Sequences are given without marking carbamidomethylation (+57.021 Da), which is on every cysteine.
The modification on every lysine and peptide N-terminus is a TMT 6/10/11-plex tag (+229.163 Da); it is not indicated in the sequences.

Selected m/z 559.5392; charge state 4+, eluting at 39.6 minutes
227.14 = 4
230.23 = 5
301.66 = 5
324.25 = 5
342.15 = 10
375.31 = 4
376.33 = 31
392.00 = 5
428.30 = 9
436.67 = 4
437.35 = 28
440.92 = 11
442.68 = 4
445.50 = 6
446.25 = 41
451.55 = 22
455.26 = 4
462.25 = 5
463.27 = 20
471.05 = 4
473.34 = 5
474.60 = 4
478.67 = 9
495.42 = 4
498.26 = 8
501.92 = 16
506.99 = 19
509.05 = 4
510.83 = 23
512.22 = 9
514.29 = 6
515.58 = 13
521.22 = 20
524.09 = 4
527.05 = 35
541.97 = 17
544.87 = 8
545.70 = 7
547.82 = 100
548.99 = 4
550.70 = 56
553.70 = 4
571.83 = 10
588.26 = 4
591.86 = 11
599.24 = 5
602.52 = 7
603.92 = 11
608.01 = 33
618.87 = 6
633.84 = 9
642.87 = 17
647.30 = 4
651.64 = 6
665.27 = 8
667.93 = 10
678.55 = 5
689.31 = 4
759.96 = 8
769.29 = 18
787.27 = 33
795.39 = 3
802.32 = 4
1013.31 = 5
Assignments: 376.33 y1 +K, 602.52 y3 +PE, 440.92 y5^2 +PT(+79.97), 603.92 y9^2, 667.93 y10^2 +Q, 473.34 b2 +QD, 802.32 b5 +QSN, 571.83 b8^2 +VQI, 642.87 b10^2 +AA, 678.55 b11^2 +A, 498.26 y8-H3PO4^2, 618.87 y10-H3PO4^2, 455.26 b2-H2O, 633.84 b10-H2O^2
Plausible peptides:
1. QDQSNVQIAAAPT(+79.97)PEK | 90%
Modified residues: phosphorylation on T13; Chemical formula: C87[13C]8H158N23[15N]2O34P; Precursor mass error: -3.3 ppm; Explained intensity: 17%; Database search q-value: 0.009; Species: Homo sapiens; Neutral mass: 2234.128 Da

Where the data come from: organism=Homo sapiens. Recorded for this sample: strain: HEK293T; material: cells; extract: phosphopeptide enrichment (Fe-NTA); fraction: 4. The protease used was trypsin. Note that the data were acquired on Orbitrap Fusion Lumos with CID fragmentation. The fragment scans are low resolution (about ±0.5 m/z).